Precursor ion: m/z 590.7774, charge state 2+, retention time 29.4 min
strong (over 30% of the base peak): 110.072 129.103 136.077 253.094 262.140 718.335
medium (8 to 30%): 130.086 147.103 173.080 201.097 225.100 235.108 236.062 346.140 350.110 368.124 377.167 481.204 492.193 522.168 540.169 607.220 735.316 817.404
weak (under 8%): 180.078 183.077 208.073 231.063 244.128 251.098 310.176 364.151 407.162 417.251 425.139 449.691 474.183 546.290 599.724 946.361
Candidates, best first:
1) EAYVGDEAQAK	90%
Explained intensity: 37%; Cleavages seen: 4 of 10; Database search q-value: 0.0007; Neutral mass: 1179.540 Da
Fragment assignments:
129.103	y1-H2O
130.086	y1-NH3
136.077	imm(Y)
183.077	b2-H2O
346.140	b3-H2O
364.151	b3
417.251	y4
546.290	y5
718.335	y7
817.404	y8
946.361	b9-NH3

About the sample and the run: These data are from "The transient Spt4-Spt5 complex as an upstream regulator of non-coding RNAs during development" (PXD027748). The material is from Paramecium tetraurelia. Experimental condition: material: whole-cell extract; time: beginning of sexual cycle (meiosis); medium: WGP medium, then starved; extract: anti-FLAG immunoprecipitate. The protease used was trypsin. Analysis was carried out on Q Exactive.